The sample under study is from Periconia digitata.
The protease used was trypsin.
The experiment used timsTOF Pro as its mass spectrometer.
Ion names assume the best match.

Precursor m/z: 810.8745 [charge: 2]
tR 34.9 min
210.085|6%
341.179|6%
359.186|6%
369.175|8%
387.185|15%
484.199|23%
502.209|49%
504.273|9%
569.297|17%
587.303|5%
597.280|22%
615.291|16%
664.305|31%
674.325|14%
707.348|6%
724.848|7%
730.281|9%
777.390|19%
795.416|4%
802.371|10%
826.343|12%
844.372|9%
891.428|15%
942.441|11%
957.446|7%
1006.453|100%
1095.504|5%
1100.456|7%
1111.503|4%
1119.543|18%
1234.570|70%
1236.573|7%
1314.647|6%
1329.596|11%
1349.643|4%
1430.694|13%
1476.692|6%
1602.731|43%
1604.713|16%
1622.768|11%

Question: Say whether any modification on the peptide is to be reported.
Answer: Yes. To be listed: carbamidomethylation on C10.

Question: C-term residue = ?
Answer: R (arginine).

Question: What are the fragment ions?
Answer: 369.175 (b4-H2O) | 387.185 (b4) | 484.199 (b5-H2O) | 502.209 (b5) | 504.273 (y4) | 587.303 (a6) | 597.280 (b6-H2O) | 615.291 (b6) | 664.305 (y5) | 674.325 (y11^2+) | 724.848 (y12^2+) | 777.390 (y6) | 802.371 (parent-NH3^2+) | 826.343 (b8-H2O) | 844.372 (b8) | 891.428 (y7) | 957.446 (b9) | 1006.453 (y8) | 1100.456 (b10-NH3) | 1119.543 (y9) | 1234.570 (y10) | 1430.694 (y12-H2O)

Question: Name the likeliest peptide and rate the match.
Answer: DGTIDIDNLC[Carbamidomethyl]SELR
Estimated confidence: 99%
Not ruled out: none close

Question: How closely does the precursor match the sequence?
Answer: Theory gives m/z 810.8803; the error is then -7.2 ppm.